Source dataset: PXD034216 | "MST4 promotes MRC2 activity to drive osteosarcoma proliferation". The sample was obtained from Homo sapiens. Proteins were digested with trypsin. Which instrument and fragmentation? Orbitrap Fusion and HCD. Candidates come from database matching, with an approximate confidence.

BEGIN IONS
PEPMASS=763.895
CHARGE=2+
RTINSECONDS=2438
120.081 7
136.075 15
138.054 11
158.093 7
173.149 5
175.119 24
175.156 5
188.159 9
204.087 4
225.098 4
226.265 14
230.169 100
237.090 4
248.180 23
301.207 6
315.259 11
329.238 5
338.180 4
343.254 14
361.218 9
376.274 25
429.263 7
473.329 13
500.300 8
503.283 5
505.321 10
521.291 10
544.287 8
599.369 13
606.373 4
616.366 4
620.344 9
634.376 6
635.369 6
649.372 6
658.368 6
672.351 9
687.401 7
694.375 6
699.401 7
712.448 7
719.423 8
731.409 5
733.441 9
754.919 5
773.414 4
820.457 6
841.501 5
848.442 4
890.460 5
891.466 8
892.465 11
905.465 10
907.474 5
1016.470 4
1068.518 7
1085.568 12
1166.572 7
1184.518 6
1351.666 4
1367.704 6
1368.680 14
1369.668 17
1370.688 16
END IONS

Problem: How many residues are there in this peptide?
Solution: Length: 12 residues.

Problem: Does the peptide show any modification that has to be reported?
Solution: Yes, namely a TMT 6/10/11-plex tag on the N-terminus and carbamidomethylation on C2.

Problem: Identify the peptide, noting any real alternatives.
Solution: (+229.16)-LC(+57.02)LAYGGSDVSR (confidence 0.99)

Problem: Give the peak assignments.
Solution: imm. Y 136.075 | y1-NH3 158.093 | y1 175.119 | intact tag 230.169 | a1 315.259 | b1 343.254 | y3 361.218 | b2 503.283 | b3 616.366 | b4 687.401 | b6 907.474 | b9 1166.572 | y11 1184.518

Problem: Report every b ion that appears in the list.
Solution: b1, b2, b3, b4, b6 and b9.